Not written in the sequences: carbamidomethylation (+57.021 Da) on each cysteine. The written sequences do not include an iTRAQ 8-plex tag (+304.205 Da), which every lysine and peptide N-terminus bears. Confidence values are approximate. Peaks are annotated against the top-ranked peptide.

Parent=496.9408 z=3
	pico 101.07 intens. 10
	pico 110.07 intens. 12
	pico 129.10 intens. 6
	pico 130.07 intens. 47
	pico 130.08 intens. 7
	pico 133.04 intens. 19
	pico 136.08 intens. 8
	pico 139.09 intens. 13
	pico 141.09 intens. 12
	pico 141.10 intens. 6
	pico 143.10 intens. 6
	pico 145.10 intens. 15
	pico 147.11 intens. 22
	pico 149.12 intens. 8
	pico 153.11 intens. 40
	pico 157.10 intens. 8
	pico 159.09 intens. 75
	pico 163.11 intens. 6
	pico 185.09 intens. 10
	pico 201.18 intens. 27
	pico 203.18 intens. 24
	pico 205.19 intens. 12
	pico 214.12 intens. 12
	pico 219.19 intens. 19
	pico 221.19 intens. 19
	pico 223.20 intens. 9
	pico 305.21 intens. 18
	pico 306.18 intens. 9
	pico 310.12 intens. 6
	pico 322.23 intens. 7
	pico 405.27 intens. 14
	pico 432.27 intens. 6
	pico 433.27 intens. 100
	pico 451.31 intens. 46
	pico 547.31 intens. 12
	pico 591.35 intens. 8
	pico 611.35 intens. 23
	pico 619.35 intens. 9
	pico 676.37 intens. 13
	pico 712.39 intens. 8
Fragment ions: 101.07 [imm(Q)] | 133.04 [imm(C(cam))] | 159.09 [imm(W)] | 305.21 [whole tag] | 306.18 [y2++] | 405.27 [a1+] | 433.27 [b1+] | 451.31 [y1+] | 591.35 [a2+] | 611.35 [y2+] | 619.35 [b2+] | 676.37 [b3+] | 712.39 [y3+]
Rank 1: QWGTTCK, 99%
Modifications: only the fixed ones
Elemental formula: C51[13C]14H105N17[15N]2O18S
Precursor mass error: -0.7 ppm
Bonds covered: 6 of 6
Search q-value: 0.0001
Observed mass: 1487.801 Da

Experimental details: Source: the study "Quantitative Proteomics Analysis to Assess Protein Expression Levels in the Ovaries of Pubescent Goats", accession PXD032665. The sample derives from Capra hircus. Recorded for this sample: strain: Anhui white goat; material: ovary; itraq mix: prepubertal and pubertal ovaries. The digesting enzyme was trypsin. Spectrometer: Q Exactive HF.